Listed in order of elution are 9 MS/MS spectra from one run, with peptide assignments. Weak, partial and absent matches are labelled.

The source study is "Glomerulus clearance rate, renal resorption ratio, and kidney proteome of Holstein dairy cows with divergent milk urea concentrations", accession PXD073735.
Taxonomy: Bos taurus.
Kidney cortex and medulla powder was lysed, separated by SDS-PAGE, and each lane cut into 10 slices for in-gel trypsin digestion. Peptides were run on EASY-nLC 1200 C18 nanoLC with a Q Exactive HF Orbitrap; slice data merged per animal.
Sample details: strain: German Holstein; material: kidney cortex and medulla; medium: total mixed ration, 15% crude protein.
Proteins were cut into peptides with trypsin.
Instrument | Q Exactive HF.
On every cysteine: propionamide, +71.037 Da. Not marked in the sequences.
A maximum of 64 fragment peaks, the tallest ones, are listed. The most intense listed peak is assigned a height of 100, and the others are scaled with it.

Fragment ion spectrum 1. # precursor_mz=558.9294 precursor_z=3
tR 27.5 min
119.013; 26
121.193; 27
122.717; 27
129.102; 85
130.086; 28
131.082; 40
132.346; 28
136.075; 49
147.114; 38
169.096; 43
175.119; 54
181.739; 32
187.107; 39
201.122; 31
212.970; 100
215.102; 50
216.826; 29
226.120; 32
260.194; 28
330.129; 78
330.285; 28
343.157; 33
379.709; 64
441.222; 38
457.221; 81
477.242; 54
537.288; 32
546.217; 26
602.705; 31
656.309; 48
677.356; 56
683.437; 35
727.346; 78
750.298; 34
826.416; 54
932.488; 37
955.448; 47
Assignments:
y1: 175.119
y3: 441.222
y5: 656.309
y6: 727.346
y7: 826.416
y8: 955.448
b2: 215.102
b3: 330.129
a2: 187.107
immonium Y: 136.075
Putative peptide: VDDVQYEVASQHER, probability 99%
Modifications: none; Molecular formula: C70H107N21O27; Residues whose order the peaks leave open: V1-D2, V4-Y6, S10-Q11, H12-E13

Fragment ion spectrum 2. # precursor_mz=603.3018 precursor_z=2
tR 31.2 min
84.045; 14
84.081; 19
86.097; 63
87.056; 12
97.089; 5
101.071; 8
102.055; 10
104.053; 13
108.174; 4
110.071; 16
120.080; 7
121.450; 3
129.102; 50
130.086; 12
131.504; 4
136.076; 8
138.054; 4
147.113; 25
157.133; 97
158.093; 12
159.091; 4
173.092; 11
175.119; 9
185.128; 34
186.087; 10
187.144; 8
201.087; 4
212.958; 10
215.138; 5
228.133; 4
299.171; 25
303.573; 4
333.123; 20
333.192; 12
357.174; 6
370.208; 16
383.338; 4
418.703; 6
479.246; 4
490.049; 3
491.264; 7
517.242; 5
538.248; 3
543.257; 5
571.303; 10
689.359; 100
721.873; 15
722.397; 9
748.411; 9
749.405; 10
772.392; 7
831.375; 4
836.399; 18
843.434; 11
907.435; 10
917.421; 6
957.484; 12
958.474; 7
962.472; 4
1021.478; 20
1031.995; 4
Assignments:
y1: 147.113
y2: 333.192
y4: 491.264
y6: 689.359
y7: 836.399
y7++: 418.703
y8: 907.435
y9: 1021.478
b2: 185.128
b3: 299.171
b4: 370.208
b5: 517.242
y1-H2O: 129.102
y1-NH3: 130.086
y8-CH4SO: 843.434
y9-CH4SO: 957.484
a2: 157.133
parent-CH4SO++: 571.303
internal NA-CO: 158.093
internal NA: 186.087
internal IN: 228.133
internal NAM(ox): 333.123
internal PTSAW: 543.257
immonium K-NH3: 84.081
immonium L/I: 86.097
immonium N: 87.056
immonium M: 104.053
immonium W: 159.091
Putative peptide: AINAM(ox)PTSAWK, probability 99%
Modifications: oxidation on M5; Molecular formula: C53H84N14O16S; Residues whose order the peaks leave open: A1-I2, P6-T7, S8-A9

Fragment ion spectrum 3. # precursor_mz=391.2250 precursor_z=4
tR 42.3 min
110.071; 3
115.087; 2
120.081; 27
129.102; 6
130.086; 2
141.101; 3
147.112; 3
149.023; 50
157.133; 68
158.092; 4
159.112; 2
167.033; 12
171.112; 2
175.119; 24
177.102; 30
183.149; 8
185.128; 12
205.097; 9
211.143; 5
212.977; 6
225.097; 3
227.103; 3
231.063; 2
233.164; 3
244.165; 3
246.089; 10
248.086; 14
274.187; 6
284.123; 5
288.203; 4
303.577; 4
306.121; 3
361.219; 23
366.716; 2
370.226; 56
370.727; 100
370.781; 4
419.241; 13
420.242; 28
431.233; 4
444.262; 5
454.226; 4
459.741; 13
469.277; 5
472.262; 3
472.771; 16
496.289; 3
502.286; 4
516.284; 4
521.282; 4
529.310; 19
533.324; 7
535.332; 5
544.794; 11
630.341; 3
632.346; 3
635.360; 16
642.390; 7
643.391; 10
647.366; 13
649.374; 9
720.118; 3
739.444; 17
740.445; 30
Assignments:
y1: 175.119
y2: 274.187
y3: 361.219
b5: 635.360
b6++: 366.716
b7++: 431.233
b8++: 459.741
b9++: 516.284
b10++: 544.794
y1-NH3: 158.092
immonium H: 110.071
Putative peptide: LDRLHPEGLGLSVR, probability 90%
Modifications: none; Molecular formula: C68H116N22O20; Residues whose order the peaks leave open: L1-H5

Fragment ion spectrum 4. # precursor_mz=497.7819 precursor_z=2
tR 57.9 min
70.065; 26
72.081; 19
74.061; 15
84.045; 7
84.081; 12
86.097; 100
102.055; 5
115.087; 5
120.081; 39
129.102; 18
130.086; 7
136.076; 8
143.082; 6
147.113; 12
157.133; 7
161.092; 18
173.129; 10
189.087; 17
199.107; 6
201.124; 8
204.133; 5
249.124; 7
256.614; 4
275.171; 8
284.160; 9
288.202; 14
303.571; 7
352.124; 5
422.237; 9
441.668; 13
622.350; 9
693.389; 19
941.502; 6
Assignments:
y1: 147.113
y2: 204.133
y3: 275.171
y4: 422.237
y6: 622.350
y7: 693.389
b2: 189.087
y1-H2O: 129.102
y1-NH3: 130.086
b3-H2O: 284.160
a1: 74.061
a2: 161.092
internal SL-CO: 173.129
internal SL: 201.124
immonium K-NH3: 84.081
immonium L/I: 86.097
immonium F: 120.081
Putative peptide: TSLASLFAGK, probability 99%
Modifications: none; Molecular formula: C45H75N11O14; Residues whose order the peaks leave open: T1-S2, S5-L6

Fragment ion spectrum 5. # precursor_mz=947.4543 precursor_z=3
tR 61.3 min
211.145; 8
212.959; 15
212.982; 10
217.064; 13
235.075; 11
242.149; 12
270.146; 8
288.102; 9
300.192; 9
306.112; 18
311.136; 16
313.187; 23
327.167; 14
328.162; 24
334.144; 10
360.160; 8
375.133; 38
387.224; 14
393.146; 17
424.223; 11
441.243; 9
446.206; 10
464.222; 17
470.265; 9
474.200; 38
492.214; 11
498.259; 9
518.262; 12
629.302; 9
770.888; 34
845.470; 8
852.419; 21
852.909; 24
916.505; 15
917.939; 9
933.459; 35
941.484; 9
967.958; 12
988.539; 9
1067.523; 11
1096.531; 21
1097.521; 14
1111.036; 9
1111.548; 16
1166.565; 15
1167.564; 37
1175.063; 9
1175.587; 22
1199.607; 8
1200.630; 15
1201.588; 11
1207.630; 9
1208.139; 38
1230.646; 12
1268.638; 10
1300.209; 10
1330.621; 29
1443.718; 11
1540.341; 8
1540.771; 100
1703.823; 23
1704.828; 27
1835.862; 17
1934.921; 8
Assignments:
y8: 933.459
y9: 1096.531
y10: 1167.564
y11: 1330.621
y12: 1443.718
y13: 1540.771
y13++: 770.888
y14: 1703.823
y14++: 852.419
y15++: 917.939
y18++: 1067.523
y19++: 1111.036
y20++: 1175.063
b3: 306.112
b4: 393.146
b5: 492.214
y20-NH3++: 1166.565
b3-H2O: 288.102
b4-H2O: 375.133
b5-H2O: 474.200
internal PI: 211.145
internal M(ox)S-H2O: 217.064
internal M(ox)S: 235.075
internal SLV: 300.192
internal M(ox)SV: 334.144
internal SSLV: 387.224
y14 13C: 1704.828
Putative peptide: SAM(ox)SVQSSLVMYPIYAYGSEEQKQK, probability 98%
Modifications: oxidation on M3; Molecular formula: C124H194N30O42S2; Residues whose order the peaks leave open: S1-M3, S8-V10, G18-K25
Probably co-isolated: QAQILASEAEKAEQINQAAGEASAVLAK, charge 3, m/z 947.17; its peaks: b3 328.162, b4 441.243, y9 845.470, y10 916.505

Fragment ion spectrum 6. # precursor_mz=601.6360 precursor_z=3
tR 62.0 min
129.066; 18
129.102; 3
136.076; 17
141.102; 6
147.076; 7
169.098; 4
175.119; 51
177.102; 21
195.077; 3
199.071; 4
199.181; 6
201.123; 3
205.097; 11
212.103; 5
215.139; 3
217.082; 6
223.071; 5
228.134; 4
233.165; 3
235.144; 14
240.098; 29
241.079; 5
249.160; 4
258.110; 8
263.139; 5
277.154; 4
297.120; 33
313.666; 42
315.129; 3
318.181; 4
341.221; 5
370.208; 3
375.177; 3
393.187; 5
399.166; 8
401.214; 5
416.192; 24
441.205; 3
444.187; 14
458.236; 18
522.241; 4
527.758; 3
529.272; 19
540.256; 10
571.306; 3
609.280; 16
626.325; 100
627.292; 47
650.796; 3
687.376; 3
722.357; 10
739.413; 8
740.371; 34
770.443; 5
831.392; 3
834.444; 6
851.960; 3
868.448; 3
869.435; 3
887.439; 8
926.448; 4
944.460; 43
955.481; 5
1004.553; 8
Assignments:
y1: 175.119
y3: 401.214
y4: 458.236
y5: 529.272
y6: 626.325
y6++: 313.666
y7: 739.413
y7++: 370.208
y8: 868.448
y9: 955.481
b2: 205.097
b3: 318.181
y4-NH3: 441.205
b8-NH3: 831.392
a2: 177.102
Putative peptide: GFLNSSELSELPAGPER, probability 99%
Modifications: none; Molecular formula: C78H123N21O28; Residues whose order the peaks leave open: G1-F2, N4-L8, P15-E16

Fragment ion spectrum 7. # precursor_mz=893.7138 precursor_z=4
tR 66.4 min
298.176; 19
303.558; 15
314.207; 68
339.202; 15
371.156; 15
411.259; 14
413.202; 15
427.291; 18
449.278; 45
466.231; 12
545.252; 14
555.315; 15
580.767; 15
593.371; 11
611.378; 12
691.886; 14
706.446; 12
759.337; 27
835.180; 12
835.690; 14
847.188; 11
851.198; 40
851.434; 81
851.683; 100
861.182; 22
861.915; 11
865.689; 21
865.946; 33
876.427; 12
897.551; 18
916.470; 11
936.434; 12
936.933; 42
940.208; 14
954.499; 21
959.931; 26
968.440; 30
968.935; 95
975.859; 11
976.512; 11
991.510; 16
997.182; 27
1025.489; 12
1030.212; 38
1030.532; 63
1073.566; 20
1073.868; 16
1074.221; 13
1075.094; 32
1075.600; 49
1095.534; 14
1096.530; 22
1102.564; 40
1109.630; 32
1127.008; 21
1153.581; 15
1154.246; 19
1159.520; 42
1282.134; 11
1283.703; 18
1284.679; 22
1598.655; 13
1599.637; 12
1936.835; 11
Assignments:
y8: 897.551
y8++: 449.278
y10: 1109.630
y10++: 555.315
y12: 1283.703
y13++: 691.886
y21++: 1075.094
y28+++: 997.182
y29+++: 1030.212
y33+++: 1153.581
b21++: 1095.534
b5-H2O: 466.231
y21++ 13C: 1075.600
Putative peptide: IGPSEVENALM(ox)EHPAVVETAVVSSPDPIRGEVVK, probability 60%; alternatively something unlisted, probability 40%

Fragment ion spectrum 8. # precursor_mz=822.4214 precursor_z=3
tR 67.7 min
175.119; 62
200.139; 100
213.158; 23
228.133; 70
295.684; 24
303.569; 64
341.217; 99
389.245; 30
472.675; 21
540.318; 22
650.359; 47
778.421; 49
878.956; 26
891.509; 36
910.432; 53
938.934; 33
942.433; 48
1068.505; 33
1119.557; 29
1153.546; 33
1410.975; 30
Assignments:
y1: 175.119
y3: 389.245
y5: 650.359
y6: 778.421
y7: 891.509
y9: 1153.546
y17++: 942.433
y20++: 1119.557
b2: 228.133
b3: 341.217
y17-CH4SO++: 910.432
a2: 200.139
Putative peptide: NLILKPGGSLDGM(ox)DM(ox)LQNFLTR, probability 90%
Modifications: oxidation on M13 and oxidation on M15; Molecular formula: C106H177N29O34S2; Residues whose order the peaks leave open: N1-L2, L4-K5, P6-M13, D14-M15, N18-F19, L20-T21

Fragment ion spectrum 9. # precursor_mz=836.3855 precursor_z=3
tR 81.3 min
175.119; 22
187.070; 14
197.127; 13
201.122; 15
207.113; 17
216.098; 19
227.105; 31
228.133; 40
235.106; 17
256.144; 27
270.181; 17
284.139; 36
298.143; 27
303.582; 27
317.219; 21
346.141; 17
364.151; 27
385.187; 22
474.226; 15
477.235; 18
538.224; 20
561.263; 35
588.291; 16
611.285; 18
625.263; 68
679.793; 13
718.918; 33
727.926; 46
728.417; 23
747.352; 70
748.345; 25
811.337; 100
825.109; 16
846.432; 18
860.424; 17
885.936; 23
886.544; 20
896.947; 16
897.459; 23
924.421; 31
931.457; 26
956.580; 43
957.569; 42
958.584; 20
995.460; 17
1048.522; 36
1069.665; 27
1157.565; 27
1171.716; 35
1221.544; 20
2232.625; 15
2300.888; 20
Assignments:
y1: 175.119
y4: 538.224
y5: 625.263
y6: 811.337
y7: 924.421
y8: 995.460
y10: 1221.544
y10++: 611.285
b2: 235.106
b3: 364.151
b4: 477.235
y5-CH4SO: 561.263
y7-CH4SO: 860.424
y8-CH4SO: 931.457
y10-CH4SO: 1157.565
b3-H2O: 346.141
a2: 207.113
Putative peptide: FSEIFLGEFDTPEAIWSSEM(ox)R, probability 99%
Modifications: oxidation on M20; Molecular formula: C114H163N25O37S; Residues whose order the peaks leave open: F1-S2, F5-T11, P12-E13, S18-M20